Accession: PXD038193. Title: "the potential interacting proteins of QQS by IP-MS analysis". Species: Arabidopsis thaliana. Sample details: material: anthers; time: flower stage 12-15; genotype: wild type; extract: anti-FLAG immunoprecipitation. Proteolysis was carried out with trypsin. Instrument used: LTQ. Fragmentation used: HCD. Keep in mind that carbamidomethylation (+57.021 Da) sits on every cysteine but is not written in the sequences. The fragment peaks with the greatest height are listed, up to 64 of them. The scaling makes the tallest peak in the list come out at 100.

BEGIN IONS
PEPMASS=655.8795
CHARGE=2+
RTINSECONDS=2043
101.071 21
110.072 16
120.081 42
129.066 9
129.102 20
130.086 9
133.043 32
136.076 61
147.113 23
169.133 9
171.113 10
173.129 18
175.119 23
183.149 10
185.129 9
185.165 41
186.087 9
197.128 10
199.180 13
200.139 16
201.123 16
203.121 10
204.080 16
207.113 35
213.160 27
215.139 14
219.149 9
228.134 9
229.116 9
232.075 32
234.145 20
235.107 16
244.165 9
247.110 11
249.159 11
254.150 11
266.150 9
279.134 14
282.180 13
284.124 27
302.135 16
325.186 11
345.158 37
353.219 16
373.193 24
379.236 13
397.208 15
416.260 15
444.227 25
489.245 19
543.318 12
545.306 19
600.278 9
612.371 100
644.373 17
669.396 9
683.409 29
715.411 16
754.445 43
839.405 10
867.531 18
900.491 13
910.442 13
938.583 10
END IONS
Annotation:
y1 147.11
y2 234.15
y6 612.37
y7 683.41
y8 754.45
y9 867.53
b2 213.16
b3 373.19
b4 444.23
y1-H2O 129.10
y1-NH3 130.09
a2 185.17
internal APP 266.15
internal PAL 282.18
internal ICA 345.16
internal IAAP 353.22
internal PPAL 379.24
imm. C(cam) 133.04
Top candidate: VICAIAAPPALSK
Estimated confidence: near certain, 99%
Close rivals: none
Mods: only the fixed ones
Elemental formula: C59H103N15O16S
Monoisotopic mass: 1309.7428 Da
Error: +1.3 ppm
Intensity explained: 41%
Bond coverage: 8 of 12
Precursor neutral mass: 1309.744 Da
Residues the ladder does not order: V1-I2, P8-L11